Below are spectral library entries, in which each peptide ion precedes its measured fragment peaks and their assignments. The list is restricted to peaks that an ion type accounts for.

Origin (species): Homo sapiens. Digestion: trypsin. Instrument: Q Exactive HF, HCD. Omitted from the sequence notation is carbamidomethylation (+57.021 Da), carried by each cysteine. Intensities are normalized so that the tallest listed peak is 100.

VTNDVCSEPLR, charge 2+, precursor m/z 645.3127
102.055:6.2 (immonium E)
133.043:31.5 (immonium C(cam))
173.128:36.2 (a2)
175.119:34.9 (y1)
183.113:8.2 (b2-H2O)
201.123:29.0 (b2)
329.144:9.5 (int. NDV)
331.125:19.6 (int. TND)
368.227:7.3 (y3-NH3)
385.256:34.1 (y3)
412.181:5.1 (b4-H2O)
430.194:22.2 (b4)
514.299:8.9 (y4)
601.330:34.4 (y5)
761.362:100.0 (y6)
860.430:41.4 (y7)
975.456:32.6 (y8)
1072.473:8.2 (y9-NH3)
1089.499:43.6 (y9)
1190.552:11.6 (y10)
ID confidence: 0.99

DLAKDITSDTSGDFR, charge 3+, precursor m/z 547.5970
120.081:26.8 (immonium F)
158.092:3.0 (y1-NH3)
171.076:7.4 (int. TS-H2O)
175.119:27.1 (y1)
189.087:6.7 (int. TS)
200.139:10.6 (int. AK)
201.123:96.0 (a2)
203.066:7.7 (int. SD)
229.118:27.2 (b2)
300.156:4.1 (b3)
305.161:3.9 (y2-NH3)
315.166:7.1 (int. AKD)
322.187:100.0 (y2)
428.251:9.3 (b4)
437.214:6.9 (y3)
494.236:27.8 (y4)
525.270:3.5 (b5-H2O)
543.277:20.4 (b5)
581.264:42.8 (y5)
628.368:3.0 (a6)
656.368:15.3 (b6)
682.314:24.8 (y6)
779.342:8.6 (y7-H2O)
797.345:11.8 (y7)
866.362:7.4 (y8-H2O)
884.372:14.2 (y8)
959.463:3.8 (b9)
985.426:4.2 (y9)
ID confidence: 0.99

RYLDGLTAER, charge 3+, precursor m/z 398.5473
84.044:16.1 (immonium E-H2O)
86.096:100.0 (immonium L/I)
88.039:9.1 (immonium D)
102.055:9.6 (immonium E)
112.087:6.3 (immonium R-NH3)
136.076:12.6 (immonium Y)
145.097:4.7 (int. TA-CO)
158.092:3.8 (y1-NH3)
173.092:5.2 (int. TA)
175.119:32.1 (y1)
201.087:4.7 (int. AE)
304.162:11.4 (y2)
320.172:11.3 (b2)
375.199:27.8 (y3)
433.257:11.1 (b3)
437.229:3.9 (b8-NH3(2+))
458.238:3.8 (y4-H2O)
476.245:45.4 (y4)
548.282:25.4 (b4)
605.304:57.3 (b5)
628.342:4.6 (y6-H2O)
690.392:8.6 (a6)
718.388:7.9 (b6)
ID confidence: 0.99

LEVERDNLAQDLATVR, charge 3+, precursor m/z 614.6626
175.119:53.4 (y1)
215.139:83.1 (a2)
243.134:49.6 (b2)
357.175:22.3 (int. QDL)
375.233:25.8 (y3)
446.273:57.1 (y4)
559.356:79.0 (y5)
674.384:95.8 (y6)
686.366:18.8 (y12(2+))
750.893:23.1 (y13(2+))
785.414:19.3 (y7-NH3)
800.427:100.0 (y14(2+))
802.443:83.5 (y7)
856.421:92.5 (b7)
864.946:26.8 (y15(2+))
865.448:33.1 (y15(2+) 13C)
873.485:37.0 (y8)
969.500:33.8 (b8)
1040.539:29.9 (b9)
ID confidence: 0.99